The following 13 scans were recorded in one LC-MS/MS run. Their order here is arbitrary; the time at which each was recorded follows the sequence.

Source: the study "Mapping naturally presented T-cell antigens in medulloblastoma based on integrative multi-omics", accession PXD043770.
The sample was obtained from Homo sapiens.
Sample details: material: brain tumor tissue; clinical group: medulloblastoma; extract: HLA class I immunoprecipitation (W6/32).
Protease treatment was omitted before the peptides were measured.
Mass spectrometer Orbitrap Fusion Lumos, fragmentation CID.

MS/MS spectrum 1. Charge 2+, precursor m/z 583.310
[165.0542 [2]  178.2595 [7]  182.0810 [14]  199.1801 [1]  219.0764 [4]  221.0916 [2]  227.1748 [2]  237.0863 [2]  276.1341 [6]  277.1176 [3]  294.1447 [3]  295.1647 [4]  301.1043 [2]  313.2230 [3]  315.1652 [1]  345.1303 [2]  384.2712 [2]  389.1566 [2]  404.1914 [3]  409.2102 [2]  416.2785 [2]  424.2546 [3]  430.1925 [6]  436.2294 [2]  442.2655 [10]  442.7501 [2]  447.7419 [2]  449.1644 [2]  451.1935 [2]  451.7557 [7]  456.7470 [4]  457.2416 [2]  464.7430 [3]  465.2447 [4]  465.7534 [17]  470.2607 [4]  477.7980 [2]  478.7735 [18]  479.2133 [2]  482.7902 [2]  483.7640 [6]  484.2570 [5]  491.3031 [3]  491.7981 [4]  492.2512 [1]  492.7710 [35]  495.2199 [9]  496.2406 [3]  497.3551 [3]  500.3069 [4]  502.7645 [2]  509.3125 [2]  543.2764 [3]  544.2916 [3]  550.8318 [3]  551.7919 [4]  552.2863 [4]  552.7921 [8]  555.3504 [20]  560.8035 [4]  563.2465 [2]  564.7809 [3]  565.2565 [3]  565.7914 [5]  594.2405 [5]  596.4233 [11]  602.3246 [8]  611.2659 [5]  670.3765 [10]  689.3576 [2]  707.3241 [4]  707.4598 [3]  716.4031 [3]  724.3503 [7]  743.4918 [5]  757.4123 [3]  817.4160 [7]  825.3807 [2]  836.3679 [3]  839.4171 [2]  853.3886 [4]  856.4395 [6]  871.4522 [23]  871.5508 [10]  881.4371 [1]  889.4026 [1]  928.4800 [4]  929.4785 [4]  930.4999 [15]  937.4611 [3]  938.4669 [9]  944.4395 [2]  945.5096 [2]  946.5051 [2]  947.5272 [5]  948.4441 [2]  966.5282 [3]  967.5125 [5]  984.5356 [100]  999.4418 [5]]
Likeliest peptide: KALELDSNLY
Confidence in the match: confident
Matched peaks:
  182.0810 y1
  295.1647 y2
  313.2230 b3
  315.1652 internal SNL
  409.2102 y3
  424.2546 b4-H2O
  430.1925 internal LDSN
  436.2294 b8²⁺
  442.2655 b4
  479.2133 y4-NH3
  483.7640 b9-H2O²⁺
  484.2570 b9-NH3²⁺
  492.7710 b9²⁺
  496.2406 y4
  555.3504 b5
  594.2405 y5-NH3
  611.2659 y5
  670.3765 b6
  707.3241 y6-NH3
  724.3503 y6
  757.4123 b7
  836.3679 y7-NH3
  853.3886 y7
  871.4522 b8
  966.5282 b9-H2O
  967.5125 b9-NH3
  984.5356 b9
Likely also present: RVKLVFQQF [z=2] - y2 294.1447, b3 384.2712, b4 497.3551, b5 596.4233, b6 743.4918, b7 871.5508
Recorded at 57.4 min

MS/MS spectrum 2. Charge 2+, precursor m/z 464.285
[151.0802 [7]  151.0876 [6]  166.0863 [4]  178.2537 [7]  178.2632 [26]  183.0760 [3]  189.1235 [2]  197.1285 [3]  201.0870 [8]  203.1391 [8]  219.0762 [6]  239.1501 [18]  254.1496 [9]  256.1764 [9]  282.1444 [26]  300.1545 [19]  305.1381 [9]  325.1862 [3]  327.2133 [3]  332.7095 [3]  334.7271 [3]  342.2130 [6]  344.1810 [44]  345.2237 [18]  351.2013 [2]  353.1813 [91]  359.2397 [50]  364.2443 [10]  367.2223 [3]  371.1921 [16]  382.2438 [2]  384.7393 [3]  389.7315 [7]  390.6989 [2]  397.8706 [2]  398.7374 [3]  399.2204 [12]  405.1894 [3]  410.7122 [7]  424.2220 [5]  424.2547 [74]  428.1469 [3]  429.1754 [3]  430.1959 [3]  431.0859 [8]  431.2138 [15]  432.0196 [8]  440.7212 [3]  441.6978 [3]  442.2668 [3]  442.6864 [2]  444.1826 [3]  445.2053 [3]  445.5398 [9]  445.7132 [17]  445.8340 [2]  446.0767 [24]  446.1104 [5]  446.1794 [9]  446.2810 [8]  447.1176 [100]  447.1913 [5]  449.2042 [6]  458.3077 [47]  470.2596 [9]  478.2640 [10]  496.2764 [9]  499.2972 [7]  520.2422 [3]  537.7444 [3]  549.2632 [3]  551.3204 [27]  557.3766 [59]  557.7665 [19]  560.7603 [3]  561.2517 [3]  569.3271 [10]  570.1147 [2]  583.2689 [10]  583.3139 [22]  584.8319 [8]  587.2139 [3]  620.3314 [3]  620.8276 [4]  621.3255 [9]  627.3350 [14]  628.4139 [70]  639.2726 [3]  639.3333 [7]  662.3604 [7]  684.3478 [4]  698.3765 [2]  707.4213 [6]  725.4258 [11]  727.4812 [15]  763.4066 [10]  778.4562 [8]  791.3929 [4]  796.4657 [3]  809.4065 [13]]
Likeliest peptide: EAVAVVRAL
Confidence in the match: confident
Matched peaks:
  183.0760 b2-H2O
  201.0870 b2
  203.1391 y2
  256.1764 internal VR
  282.1444 b3-H2O
  300.1545 b3
  327.2133 internal VRA
  342.2130 y3-NH3
  353.1813 b4-H2O
  359.2397 y3
  364.2443 y7²⁺
  371.1921 b4
  389.7315 b8-H2O²⁺
  398.7374 b8²⁺
  442.2668 a5
  458.3077 y4
  470.2596 b5
  551.3204 b6-H2O
  557.3766 y5
  569.3271 b6
  628.4139 y6
  707.4213 b7-H2O
  725.4258 b7
  727.4812 y7
  778.4562 b8-H2O
  796.4657 b8
Likely also present: EVAPVSPEV [z=2] - y3 344.1810, y4 431.2138, b5 496.2764, y6 627.3350, b8 809.4065
Recorded at 50.7 min

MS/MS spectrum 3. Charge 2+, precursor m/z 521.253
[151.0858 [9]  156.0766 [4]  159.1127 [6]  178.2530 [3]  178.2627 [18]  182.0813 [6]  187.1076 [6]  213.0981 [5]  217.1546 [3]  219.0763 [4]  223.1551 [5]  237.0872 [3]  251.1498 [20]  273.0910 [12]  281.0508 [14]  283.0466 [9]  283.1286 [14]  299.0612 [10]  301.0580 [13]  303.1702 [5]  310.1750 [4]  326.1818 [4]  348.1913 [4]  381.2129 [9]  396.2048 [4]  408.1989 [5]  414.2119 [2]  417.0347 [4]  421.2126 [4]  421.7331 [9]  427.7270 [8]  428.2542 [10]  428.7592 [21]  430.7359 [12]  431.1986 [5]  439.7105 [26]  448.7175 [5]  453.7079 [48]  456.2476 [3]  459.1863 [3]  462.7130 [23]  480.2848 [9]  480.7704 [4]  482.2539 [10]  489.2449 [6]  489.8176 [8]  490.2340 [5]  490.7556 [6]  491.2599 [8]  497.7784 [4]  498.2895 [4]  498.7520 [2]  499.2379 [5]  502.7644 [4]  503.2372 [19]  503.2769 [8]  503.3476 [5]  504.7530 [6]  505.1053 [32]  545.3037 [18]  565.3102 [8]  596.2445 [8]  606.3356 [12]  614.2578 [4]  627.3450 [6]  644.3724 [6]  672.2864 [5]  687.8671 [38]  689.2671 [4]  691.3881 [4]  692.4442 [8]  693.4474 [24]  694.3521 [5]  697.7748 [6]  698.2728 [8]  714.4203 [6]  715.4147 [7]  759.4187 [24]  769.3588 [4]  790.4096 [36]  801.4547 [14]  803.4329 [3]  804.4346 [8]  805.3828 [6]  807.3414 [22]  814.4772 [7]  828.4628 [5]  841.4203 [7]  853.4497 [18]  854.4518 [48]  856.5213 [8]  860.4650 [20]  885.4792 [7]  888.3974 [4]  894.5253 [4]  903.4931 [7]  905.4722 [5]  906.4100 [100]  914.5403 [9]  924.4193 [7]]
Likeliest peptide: EAFEHPNVV
Confidence in the match: confident
Matched peaks:
  217.1546 y2
  421.2126 y7²⁺
  428.2542 y4
  453.7079 b8-H2O²⁺
  459.1863 b4-H2O
  462.7130 b8²⁺
  565.3102 y5
  596.2445 b5-H2O
  614.2578 b5
  694.3521 y6
  807.3414 b7-H2O
  841.4203 y7
  906.4100 b8-H2O
  924.4193 b8
Likely also present: HLYSTILGH [z=2] - y1 156.0766, y2 213.0981, b2 251.1498, y3 326.1818, b3 414.2119, y6 627.3450, y7 790.4096, b7 828.4628, b8 885.4792, y8 903.4931
Recorded at 45.8 min

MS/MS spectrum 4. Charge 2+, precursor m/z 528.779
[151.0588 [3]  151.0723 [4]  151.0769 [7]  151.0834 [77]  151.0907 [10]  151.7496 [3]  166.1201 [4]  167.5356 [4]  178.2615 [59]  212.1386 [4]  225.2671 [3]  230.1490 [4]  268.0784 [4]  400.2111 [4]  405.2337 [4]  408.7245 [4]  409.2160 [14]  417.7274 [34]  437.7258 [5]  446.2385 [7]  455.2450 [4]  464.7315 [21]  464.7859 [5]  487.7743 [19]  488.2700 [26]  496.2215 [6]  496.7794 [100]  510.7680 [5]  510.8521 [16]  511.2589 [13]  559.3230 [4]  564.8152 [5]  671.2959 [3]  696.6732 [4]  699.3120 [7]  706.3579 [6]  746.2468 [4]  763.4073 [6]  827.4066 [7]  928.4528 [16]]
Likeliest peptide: KTKSNM[Oxidation]KGF
Confidence in the match: confident
Matched peaks:
  212.1386 b2-H2O
  230.1490 b2
  408.7245 b7-H2O²⁺
  409.2160 b7-NH3²⁺
  417.7274 b7²⁺
  437.7258 b8-NH3²⁺
  446.2385 b8²⁺
  464.7315 y8²⁺
  496.7794 prec-CH4SO²⁺
  559.3230 b5
  699.3120 y6
  706.3579 b6
  763.4073 y7-CH4SO
  827.4066 y7
  928.4528 y8
Recorded at 13.3 min

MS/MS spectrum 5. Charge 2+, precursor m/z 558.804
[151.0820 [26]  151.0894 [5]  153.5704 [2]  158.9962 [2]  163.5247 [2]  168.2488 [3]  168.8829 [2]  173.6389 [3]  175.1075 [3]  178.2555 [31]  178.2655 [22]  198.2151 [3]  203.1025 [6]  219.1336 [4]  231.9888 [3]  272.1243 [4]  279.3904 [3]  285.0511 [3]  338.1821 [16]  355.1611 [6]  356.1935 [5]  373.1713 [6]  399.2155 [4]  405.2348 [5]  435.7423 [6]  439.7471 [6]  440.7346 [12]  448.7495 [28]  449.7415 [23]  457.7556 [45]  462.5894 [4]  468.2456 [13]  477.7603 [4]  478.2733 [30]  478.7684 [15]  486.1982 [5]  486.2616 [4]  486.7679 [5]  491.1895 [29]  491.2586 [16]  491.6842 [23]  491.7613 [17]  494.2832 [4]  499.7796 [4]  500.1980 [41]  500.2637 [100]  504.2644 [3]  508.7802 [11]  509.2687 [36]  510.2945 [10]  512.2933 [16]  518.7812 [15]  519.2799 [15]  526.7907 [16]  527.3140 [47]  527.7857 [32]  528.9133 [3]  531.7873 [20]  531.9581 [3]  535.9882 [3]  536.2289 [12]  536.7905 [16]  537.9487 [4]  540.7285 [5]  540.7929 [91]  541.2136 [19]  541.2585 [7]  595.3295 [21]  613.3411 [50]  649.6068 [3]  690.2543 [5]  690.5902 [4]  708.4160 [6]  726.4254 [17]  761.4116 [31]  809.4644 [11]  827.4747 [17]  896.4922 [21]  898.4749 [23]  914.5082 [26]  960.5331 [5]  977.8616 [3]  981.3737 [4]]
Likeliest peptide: TTSTITRHTV
Confidence in the match: confident
Matched peaks:
  175.1075 a2
  203.1025 b2
  219.1336 y2
  272.1243 b3-H2O
  338.1821 y3-H2O
  356.1935 y3
  373.1713 b4-H2O
  405.2348 y7-H2O²⁺
  440.7346 b8-H2O²⁺
  448.7495 y8-H2O²⁺
  449.7415 b8²⁺
  457.7556 y8²⁺
  491.2586 b9-H2O²⁺
  491.7613 b9-H2O²⁺ iso1
  494.2832 y4-H2O
  500.2637 b9²⁺
  504.2644 b5
  512.2933 y4
  595.3295 y5-H2O
  613.3411 y5
  708.4160 y6-H2O
  726.4254 y6
  761.4116 b7
  809.4644 y7-H2O
  827.4747 y7
  896.4922 y8-H2O
  898.4749 b8
  914.5082 y8
Recorded at 22.5 min

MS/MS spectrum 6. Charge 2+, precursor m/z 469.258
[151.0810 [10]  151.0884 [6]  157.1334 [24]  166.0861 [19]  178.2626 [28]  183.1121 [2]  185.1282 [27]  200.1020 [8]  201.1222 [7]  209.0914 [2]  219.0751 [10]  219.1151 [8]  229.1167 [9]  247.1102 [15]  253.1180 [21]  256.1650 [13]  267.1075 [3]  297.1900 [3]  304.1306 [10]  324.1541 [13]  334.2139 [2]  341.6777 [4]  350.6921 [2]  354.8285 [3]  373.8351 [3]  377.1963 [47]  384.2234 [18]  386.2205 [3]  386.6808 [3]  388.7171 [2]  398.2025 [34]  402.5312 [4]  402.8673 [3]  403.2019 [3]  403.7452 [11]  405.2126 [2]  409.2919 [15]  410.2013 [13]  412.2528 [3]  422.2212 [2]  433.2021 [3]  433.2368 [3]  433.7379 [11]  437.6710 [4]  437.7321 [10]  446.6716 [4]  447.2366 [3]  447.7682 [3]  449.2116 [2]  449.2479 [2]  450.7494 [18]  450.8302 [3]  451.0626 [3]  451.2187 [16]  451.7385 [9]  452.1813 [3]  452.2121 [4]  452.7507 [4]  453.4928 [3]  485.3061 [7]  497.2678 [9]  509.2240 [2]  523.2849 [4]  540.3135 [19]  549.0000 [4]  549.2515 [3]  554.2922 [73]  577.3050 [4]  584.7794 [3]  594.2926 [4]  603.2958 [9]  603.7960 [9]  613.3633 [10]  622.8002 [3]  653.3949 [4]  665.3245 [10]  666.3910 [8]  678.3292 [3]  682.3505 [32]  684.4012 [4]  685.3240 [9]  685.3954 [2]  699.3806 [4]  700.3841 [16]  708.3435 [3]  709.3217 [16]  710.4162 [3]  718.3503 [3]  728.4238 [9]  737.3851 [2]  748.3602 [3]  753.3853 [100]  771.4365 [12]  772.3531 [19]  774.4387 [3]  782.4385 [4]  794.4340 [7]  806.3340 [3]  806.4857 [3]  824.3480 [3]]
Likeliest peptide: ALAQGVLEH
Confidence in the match: confident
Matched peaks:
  157.1334 a2
  185.1282 b2
  200.1020 internal AQ
  256.1650 b3
  267.1075 y2-H2O
  341.6777 y6²⁺
  377.1963 y7²⁺
  384.2234 b4
  398.2025 y3
  433.7379 y8²⁺
  497.2678 y4
  523.2849 b6-NH3
  540.3135 b6
  554.2922 y5
  653.3949 b7
  665.3245 y6-NH3
  682.3505 y6
  753.3853 y7
  782.4385 b8
Recorded at 40.6 min

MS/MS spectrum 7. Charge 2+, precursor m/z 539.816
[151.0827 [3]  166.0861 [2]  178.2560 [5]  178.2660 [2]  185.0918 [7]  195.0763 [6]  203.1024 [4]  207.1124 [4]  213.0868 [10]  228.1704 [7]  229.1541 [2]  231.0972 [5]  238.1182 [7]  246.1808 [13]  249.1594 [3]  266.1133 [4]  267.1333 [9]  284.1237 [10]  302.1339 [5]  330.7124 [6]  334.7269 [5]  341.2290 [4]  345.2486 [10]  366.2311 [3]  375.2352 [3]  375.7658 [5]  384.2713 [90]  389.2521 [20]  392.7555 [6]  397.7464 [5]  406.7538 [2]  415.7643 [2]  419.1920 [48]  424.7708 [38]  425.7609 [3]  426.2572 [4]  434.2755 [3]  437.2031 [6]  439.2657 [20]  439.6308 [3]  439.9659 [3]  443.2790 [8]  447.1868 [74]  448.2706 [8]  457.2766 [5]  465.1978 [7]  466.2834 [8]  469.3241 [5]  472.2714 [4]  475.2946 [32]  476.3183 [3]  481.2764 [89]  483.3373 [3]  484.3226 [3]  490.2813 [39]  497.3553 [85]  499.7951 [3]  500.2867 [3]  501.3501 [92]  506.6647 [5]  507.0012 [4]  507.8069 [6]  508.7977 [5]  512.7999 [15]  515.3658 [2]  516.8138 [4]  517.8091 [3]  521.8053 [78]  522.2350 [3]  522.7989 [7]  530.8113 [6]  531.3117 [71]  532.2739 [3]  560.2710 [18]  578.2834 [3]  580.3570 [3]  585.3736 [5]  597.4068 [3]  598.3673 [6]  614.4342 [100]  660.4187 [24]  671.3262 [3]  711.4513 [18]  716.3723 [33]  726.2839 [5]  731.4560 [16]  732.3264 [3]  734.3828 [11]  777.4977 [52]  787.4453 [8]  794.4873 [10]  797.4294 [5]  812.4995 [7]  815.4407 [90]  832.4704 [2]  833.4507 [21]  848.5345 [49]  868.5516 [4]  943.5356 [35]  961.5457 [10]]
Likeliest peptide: ETAYIRVKV
Confidence in the match: confident
Matched peaks:
  203.1024 a2
  213.0868 b2-H2O
  228.1704 y2-H2O
  229.1541 y2-NH3
  231.0972 b2
  246.1808 y2
  284.1237 b3-H2O
  302.1339 b3
  345.2486 y3
  384.2713 internal RVK
  389.2521 y6²⁺
  424.7708 y7²⁺
  437.2031 a4
  447.1868 b4-H2O
  465.1978 b4
  472.2714 b8-H2O²⁺
  475.2946 y8²⁺
  481.2764 b8²⁺
  483.3373 y4-H2O
  484.3226 y4-NH3
  497.3553 internal IRVK
  501.3501 y4
  530.8113 prec-H2O²⁺
  560.2710 b5-H2O
  578.2834 b5
  597.4068 y5-NH3
  614.4342 y5
  716.3723 b6-H2O
  734.3828 b6
  777.4977 y6
  815.4407 b7-H2O
  833.4507 b7
  848.5345 y7
  943.5356 b8-H2O
  961.5457 b8
Recorded at 43.1 min

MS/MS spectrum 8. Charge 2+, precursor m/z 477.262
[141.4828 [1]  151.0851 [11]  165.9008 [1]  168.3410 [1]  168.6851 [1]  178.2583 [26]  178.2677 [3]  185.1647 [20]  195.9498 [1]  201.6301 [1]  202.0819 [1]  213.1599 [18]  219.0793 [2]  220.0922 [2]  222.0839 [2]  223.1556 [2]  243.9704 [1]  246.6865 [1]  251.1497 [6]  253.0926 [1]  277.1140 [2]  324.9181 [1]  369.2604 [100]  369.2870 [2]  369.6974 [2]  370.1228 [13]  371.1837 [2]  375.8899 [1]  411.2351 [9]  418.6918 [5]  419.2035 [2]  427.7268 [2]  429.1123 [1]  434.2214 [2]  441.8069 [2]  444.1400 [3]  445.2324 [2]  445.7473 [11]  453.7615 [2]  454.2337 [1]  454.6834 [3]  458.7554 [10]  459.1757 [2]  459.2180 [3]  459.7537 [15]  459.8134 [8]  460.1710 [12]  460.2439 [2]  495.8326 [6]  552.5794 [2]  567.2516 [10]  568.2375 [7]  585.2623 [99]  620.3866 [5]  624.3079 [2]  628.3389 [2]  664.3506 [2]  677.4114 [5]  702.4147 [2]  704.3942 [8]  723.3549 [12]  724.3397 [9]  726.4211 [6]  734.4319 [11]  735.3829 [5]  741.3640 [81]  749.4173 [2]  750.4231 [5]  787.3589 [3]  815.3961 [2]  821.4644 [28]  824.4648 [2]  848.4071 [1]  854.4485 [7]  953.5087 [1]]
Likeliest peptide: VLRPPGGGSN
Confidence in the match: confident
Matched peaks:
  185.1647 a2
  202.0819 y2-H2O
  213.1599 b2
  220.0922 y2
  277.1140 y3
  369.2604 b3
  371.1837 y8²⁺
  411.2351 b9²⁺
  427.7268 y9²⁺
  567.2516 y7-H2O
  568.2375 y7-NH3
  585.2623 y7
  620.3866 b6
  677.4114 b7
  723.3549 y8-H2O
  724.3397 y8-NH3
  734.4319 b8
  741.3640 y8
  821.4644 b9
  854.4485 y9
Recorded at 26.7 min

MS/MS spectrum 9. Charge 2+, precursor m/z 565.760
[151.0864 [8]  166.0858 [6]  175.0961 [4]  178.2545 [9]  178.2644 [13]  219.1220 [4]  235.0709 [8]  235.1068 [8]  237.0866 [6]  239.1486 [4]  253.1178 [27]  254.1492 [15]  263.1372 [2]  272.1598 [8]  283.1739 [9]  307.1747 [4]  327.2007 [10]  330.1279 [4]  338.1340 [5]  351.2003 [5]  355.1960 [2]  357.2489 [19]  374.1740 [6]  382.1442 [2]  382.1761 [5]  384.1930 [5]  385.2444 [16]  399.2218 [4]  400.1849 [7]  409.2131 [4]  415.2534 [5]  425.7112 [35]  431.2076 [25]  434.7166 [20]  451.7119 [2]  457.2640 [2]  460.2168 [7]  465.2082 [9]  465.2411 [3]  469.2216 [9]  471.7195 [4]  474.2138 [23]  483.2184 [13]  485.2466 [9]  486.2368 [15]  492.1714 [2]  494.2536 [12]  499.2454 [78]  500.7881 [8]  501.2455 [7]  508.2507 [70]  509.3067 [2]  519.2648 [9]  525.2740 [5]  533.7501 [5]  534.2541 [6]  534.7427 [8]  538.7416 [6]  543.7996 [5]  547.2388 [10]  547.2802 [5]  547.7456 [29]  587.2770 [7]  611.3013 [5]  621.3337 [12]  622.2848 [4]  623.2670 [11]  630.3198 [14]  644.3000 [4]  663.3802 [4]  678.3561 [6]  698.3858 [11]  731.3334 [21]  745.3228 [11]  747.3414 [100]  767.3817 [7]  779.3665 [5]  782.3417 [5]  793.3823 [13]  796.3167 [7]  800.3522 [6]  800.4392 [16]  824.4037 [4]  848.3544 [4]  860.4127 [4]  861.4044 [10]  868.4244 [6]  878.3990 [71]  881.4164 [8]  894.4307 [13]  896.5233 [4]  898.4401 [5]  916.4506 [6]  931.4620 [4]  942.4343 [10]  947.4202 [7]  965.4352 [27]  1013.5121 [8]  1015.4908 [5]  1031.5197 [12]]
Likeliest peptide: VSREDGSFSF
Confidence in the match: confident
Matched peaks:
  166.0858 y1
  235.1068 y2-H2O
  253.1178 y2
  382.1761 y3-H2O
  400.1849 y3
  474.2138 b9-H2O²⁺
  483.2184 b9²⁺
  587.2770 b5
  644.3000 b6
  731.3334 b7
  878.3990 b8
  947.4202 b9-H2O
  965.4352 b9
Recorded at 50.1 min

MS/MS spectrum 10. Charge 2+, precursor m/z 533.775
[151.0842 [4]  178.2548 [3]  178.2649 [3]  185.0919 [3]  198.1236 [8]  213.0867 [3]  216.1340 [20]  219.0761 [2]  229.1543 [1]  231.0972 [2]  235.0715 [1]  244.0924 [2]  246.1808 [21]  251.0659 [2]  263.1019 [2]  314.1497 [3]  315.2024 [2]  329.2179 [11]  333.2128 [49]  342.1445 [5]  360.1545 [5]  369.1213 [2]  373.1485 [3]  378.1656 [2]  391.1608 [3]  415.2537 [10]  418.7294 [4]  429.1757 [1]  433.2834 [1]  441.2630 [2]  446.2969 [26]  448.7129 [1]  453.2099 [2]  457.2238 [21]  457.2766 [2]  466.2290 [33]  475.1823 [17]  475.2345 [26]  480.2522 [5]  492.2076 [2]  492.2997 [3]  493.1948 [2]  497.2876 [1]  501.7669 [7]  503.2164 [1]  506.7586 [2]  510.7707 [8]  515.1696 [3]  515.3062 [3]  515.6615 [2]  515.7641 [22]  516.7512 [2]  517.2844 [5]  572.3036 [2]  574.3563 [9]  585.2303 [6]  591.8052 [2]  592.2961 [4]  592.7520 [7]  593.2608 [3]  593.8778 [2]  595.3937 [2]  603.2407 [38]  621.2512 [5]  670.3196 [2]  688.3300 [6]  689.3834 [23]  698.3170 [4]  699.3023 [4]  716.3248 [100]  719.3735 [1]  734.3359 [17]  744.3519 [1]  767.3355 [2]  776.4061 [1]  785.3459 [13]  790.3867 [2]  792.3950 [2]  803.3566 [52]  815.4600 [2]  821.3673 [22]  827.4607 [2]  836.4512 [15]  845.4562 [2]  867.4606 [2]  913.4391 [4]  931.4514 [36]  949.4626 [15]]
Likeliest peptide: ETFDQISKV
Confidence in the match: confident
Matched peaks:
  198.1236 internal SK-H2O
  213.0867 b2-H2O
  216.1340 internal SK
  229.1543 y2-NH3
  231.0972 b2
  244.0924 internal DQ
  246.1808 y2
  263.1019 internal FD
  315.2024 y3-H2O
  329.2179 internal ISK
  333.2128 y3
  360.1545 b3-H2O
  378.1656 b3
  391.1608 internal FDQ
  418.7294 y7²⁺
  446.2969 y4
  457.2766 internal QISK
  466.2290 b8-H2O²⁺
  475.1823 b4-H2O
  475.2345 b8²⁺
  492.2076 internal TFDQ
  493.1948 b4
  574.3563 y5
  593.2608 a5
  603.2407 b5-H2O
  621.2512 b5
  689.3834 y6
  716.3248 b6-H2O
  734.3359 b6
  803.3566 b7-H2O
  821.3673 b7
  836.4512 y7
  931.4514 b8-H2O
  949.4626 b8
Recorded at 49.3 min

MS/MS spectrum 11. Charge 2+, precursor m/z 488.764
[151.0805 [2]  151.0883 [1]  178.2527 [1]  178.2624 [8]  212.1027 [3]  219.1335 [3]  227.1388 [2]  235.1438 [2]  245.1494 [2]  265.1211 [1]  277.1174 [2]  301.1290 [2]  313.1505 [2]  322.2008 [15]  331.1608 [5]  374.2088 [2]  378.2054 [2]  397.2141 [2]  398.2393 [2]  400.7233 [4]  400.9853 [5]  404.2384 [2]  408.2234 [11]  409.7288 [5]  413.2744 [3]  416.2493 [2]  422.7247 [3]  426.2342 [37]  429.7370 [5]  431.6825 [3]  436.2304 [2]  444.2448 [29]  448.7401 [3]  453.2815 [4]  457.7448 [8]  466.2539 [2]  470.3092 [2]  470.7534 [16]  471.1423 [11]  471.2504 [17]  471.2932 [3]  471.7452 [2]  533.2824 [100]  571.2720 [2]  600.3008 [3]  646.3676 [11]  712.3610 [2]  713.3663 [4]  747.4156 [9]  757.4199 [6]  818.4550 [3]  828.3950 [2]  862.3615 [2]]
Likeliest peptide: GTATLPRNF
Confidence in the match: confident
Matched peaks:
  212.1027 b3-H2O
  313.1505 b4-H2O
  331.1608 b4
  374.2088 y6²⁺
  400.7233 y7-H2O²⁺
  409.7288 y7²⁺
  416.2493 a5
  426.2342 b5-H2O
  436.2304 y3
  444.2448 b5
  533.2824 y4
  646.3676 y5
  747.4156 y6
  818.4550 y7
Recorded at 45.8 min

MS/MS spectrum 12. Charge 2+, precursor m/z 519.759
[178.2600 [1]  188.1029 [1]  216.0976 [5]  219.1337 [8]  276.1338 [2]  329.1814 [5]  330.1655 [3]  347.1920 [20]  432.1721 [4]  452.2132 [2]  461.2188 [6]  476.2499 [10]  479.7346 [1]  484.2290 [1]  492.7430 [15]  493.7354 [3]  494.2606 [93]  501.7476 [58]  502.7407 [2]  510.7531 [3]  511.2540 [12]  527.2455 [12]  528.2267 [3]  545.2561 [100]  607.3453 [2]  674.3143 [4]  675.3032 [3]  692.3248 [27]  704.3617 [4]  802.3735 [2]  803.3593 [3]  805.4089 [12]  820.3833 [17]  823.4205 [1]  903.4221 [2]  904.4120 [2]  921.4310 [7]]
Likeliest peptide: NTTDIFQTV
Confidence in the match: confident
Matched peaks:
  188.1029 a2
  216.0976 b2
  219.1337 y2
  276.1338 internal FQ
  329.1814 y3-H2O
  330.1655 y3-NH3
  347.1920 y3
  432.1721 b4
  476.2499 y4-H2O
  494.2606 y4
  510.7531 prec-H2O²⁺
  527.2455 b5-H2O
  528.2267 b5-NH3
  545.2561 b5
  607.3453 y5
  674.3143 b6-H2O
  675.3032 b6-NH3
  692.3248 b6
  704.3617 y6-H2O
  802.3735 b7-H2O
  803.3593 b7-NH3
  805.4089 y7-H2O
  820.3833 b7
  823.4205 y7
  903.4221 b8-H2O
  904.4120 b8-NH3
  921.4310 b8
Recorded at 67.5 min

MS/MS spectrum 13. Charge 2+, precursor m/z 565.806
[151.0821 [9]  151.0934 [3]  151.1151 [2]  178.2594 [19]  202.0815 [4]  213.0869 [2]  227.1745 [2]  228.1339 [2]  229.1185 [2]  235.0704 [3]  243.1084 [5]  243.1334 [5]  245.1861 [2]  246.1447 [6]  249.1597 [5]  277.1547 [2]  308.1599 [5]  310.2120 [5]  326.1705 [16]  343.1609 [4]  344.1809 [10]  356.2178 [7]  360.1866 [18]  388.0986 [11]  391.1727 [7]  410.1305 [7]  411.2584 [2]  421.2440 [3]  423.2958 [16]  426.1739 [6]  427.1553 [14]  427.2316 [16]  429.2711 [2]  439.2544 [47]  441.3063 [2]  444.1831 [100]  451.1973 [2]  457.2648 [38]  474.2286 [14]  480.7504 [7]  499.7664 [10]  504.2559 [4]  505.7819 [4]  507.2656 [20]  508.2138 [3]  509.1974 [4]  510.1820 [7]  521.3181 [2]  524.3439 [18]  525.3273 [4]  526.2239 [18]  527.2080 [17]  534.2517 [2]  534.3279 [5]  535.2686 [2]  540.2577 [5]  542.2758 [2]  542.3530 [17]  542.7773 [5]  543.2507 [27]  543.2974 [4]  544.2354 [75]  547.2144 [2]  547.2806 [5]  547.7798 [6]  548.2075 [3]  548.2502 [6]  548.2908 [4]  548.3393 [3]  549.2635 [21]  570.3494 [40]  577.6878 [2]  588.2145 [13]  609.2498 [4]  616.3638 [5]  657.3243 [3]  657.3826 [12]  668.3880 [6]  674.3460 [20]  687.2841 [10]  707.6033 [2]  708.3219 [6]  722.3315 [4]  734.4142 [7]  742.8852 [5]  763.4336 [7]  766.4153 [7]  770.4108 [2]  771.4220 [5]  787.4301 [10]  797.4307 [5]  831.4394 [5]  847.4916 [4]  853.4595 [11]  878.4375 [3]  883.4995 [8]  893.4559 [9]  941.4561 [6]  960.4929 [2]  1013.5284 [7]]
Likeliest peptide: ETILISNNQV
Confidence in the match: confident
Matched peaks:
  213.0869 b2-H2O
  228.1339 y2-H2O
  229.1185 y2-NH3
  246.1447 y2
  326.1705 b3-H2O
  343.1609 y3-NH3
  344.1809 b3
  360.1866 y3
  429.2711 a4
  439.2544 b4-H2O
  441.3063 internal TILI
  444.1831 internal SNNQ
  457.2648 b4
  474.2286 y4
  542.3530 a5
  543.2507 y5-H2O
  544.2354 y5-NH3
  570.3494 b5
  657.3243 y6-NH3
  657.3826 b6
  674.3460 y6
  770.4108 y7-NH3
  771.4220 b7
  787.4301 y7
  1013.5284 b9
Recorded at 59.4 min